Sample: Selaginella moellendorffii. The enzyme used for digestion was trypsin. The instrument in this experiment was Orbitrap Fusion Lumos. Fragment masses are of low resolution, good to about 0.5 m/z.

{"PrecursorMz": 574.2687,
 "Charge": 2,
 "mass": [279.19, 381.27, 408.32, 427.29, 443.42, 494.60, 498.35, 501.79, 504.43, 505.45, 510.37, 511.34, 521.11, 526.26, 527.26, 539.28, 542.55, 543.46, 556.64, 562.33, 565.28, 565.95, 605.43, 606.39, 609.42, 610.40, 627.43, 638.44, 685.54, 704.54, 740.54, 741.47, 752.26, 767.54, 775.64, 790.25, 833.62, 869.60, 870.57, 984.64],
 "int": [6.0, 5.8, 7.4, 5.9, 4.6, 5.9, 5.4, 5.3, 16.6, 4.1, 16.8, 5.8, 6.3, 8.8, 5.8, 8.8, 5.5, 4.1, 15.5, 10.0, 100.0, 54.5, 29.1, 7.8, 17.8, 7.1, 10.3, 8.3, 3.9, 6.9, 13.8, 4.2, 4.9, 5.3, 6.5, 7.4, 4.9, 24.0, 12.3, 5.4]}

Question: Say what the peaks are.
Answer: 504.43: y4; 605.43: y5 +T; 704.54: y6 +V; 833.62: y7 +E; 510.37: y9^2+ +GE; 427.29: b4-17; 526.26: b5-17; 627.43: b6-17; 984.64: b9-17; 565.28: precursor-18^2+; 505.45: y4 isotope; 606.39: y5 isotope

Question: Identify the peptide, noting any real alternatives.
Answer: QGEEVTPEMK - confident

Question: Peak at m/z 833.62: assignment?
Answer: m/z 833.62 is labelled y7, which refers to the last 7 residues (EVTPEMK), charge 1+.

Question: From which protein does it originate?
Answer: 60S ribosomal protein L6 (SELMODRAFT_272281, D8TAJ3), residues 118 to 127; the same sequence is also encoded elsewhere (other genes: 1).

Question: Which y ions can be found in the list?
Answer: y4, y5, y6, y7 and y9.

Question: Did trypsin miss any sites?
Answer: No missed cleavages.